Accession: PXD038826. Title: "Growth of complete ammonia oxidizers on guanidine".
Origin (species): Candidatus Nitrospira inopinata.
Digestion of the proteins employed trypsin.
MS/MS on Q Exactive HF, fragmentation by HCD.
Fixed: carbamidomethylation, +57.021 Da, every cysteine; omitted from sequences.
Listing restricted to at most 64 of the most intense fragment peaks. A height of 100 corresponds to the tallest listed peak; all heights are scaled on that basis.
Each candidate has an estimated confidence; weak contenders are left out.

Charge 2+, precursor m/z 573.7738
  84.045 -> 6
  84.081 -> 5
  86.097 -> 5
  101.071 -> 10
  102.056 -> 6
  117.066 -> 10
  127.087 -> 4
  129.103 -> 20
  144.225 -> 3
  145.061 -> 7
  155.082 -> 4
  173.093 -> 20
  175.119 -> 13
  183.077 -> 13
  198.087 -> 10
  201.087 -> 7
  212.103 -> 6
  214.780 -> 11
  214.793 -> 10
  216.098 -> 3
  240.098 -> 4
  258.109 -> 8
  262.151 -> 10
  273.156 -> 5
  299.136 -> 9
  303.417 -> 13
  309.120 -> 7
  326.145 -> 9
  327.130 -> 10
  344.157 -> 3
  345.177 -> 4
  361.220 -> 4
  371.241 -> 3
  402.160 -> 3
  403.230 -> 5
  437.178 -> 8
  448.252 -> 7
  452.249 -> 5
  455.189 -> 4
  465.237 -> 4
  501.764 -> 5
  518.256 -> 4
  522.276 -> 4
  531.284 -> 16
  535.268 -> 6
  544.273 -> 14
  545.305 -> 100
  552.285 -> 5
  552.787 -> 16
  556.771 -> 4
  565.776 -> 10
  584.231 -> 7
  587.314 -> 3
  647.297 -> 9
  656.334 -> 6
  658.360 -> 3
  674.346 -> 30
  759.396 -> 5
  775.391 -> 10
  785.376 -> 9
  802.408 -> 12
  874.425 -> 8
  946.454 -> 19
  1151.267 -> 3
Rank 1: EAGSQEPSVSR
Probability correct: 0.99
Not ruled out: none found
Elemental formula: C45H75N15O20 | Theoretical neutral mass: 1145.5313 Da | Error: +1.5 ppm | Backbone bonds with an ion: 9 of 10 | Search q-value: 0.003 | Protein: Bifunctional purine biosynthesis protein PurH (purH, A0A0S4KW79) | Position in protein: 231-241 | Taxon: Candidatus Nitrospira | Precursor neutral mass: 1145.533 Da | Order not shown by the fragments: E1-A2
Fragment ions: 545.305 [y5], 674.346 [y6], 173.093 [a2], 946.454 [y9], 183.077 [b2-H2O], 175.119 [y1], 802.408 [y7], 117.066 [internal GS-CO], 262.151 [y2], 327.130 [b4-H2O], 101.071 [imm Q], 198.087 [internal SQ-H2O], 785.376 [y7-NH3], 258.109 [b3], 448.252 [y4], 201.087 [b2], 584.231 [b6-H2O], 145.061 [internal GS], 84.045 [imm E-H2O], 656.334 [y6-H2O], 102.056 [a1], 273.156 [y5^2+], 361.220 [y3], 455.189 [b5-H2O], 240.098 [b3-H2O], 344.157 [internal AGSQ], 402.160 [internal GSQE], 216.098 [internal SQ]